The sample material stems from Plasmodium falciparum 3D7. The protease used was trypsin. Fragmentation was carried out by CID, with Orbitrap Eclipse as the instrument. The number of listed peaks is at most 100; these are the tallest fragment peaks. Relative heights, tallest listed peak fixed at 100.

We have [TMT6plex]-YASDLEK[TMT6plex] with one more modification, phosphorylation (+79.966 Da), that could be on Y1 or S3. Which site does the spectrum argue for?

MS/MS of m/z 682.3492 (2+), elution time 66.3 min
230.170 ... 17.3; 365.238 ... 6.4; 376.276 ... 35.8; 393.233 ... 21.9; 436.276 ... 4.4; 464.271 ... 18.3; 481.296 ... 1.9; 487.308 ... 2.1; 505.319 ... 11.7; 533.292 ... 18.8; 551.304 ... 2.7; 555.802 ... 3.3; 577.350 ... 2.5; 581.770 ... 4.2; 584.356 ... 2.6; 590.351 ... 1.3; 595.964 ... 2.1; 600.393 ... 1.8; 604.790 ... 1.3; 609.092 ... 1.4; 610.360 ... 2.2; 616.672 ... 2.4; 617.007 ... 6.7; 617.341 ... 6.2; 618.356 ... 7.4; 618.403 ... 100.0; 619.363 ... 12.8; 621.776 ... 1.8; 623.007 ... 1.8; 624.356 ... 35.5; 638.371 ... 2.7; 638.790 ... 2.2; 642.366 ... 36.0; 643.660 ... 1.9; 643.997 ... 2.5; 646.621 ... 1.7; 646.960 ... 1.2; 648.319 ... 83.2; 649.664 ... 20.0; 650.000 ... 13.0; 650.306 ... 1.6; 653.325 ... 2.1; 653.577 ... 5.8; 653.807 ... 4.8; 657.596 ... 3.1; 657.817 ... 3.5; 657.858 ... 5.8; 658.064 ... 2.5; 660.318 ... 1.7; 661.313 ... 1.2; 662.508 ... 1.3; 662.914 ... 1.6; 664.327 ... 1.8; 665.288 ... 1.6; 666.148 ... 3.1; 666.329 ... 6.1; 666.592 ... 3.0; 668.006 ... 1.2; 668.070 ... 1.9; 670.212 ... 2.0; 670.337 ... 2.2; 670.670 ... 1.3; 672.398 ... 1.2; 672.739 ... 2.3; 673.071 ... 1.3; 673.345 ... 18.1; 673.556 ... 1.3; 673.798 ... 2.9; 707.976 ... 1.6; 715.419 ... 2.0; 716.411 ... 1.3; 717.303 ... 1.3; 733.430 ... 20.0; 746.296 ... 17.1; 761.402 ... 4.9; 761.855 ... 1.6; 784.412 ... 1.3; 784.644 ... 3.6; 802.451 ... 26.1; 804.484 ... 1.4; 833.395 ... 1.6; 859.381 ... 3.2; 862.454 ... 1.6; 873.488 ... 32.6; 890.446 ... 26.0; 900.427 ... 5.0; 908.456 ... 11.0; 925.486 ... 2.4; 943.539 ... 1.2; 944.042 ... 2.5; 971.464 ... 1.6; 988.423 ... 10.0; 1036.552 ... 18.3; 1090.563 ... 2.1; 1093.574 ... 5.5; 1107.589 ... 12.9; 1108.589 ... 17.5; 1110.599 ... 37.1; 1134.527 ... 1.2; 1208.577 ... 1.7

The signal assigned to b1+ at 393.233, b2+ at 464.271 and y5+ at 900.427 is compatible with S3 and not with Y1. Modified at S3: [TMT6plex]-YAS[Phospho]DLEK[TMT6plex].

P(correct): 0.99
What each peak is: 376.276 (y1+), 505.319 (y2+), 618.403 (y3+), 733.430 (y4+), 900.427 (y5+), 971.464 (y6+), 393.233 (b1+), 464.271 (b2+), 746.296 (b4+), 859.381 (b5+), 988.423 (b6+), 487.308 (y2-H2O+), 600.393 (y3-H2O+), 715.419 (y4-H2O+), 802.451 (y5-H3PO4+), 873.488 (y6-H3PO4+), 533.292 (b3-H3PO4+), 648.319 (b4-H3PO4+), 761.402 (b5-H3PO4+), 890.446 (b6-H3PO4+), 365.238 (a1+), 436.276 (a2+), 673.345 (prec-H2O++), 230.170 (whole tag)